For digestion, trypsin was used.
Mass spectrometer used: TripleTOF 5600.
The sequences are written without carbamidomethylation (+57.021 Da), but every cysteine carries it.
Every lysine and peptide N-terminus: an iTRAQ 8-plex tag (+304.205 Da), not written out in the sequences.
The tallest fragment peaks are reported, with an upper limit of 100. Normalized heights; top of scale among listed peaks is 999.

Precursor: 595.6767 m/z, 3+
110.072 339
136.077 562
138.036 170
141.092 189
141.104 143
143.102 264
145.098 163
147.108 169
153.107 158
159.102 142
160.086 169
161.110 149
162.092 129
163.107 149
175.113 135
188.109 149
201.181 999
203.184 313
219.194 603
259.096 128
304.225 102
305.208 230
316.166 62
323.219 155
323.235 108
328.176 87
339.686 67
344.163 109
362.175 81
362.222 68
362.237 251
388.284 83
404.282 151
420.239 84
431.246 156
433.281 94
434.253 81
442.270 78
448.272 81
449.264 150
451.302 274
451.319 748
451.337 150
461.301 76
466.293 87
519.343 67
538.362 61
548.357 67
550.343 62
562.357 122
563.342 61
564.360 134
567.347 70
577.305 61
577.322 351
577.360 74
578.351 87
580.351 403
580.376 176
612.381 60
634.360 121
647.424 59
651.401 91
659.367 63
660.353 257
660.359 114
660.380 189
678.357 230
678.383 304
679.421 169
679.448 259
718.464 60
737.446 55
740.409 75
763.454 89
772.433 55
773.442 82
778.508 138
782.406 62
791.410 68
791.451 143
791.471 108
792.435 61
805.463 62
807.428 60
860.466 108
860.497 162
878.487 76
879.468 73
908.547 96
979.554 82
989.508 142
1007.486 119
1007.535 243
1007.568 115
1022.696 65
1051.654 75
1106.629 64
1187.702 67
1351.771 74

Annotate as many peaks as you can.
451.32 -> y1+, 580.35 -> y2+, 679.42 -> y3+, 778.51 -> y4+, 362.24 -> b1+, 449.26 -> b2+, 577.32 -> b3+, 678.38 -> b4+, 791.45 -> b5+, 878.49 -> b6+, 1007.54 -> b7+, 562.36 -> y2-H2O+, 563.34 -> y2-NH3+, 660.38 -> y9-NH3++, 660.36 -> b4-H2O+, 773.44 -> b5-H2O+, 860.47 -> b6-H2O+, 989.51 -> b7-H2O+

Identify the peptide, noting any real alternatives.
1) GSQTLSEVVEK (99%)

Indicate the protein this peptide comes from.
Glycosyltransferase (Ahy_B04g073551, A0A444ZQY2), residues 89 to 99.

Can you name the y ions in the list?
y1, y2, y3 and y4.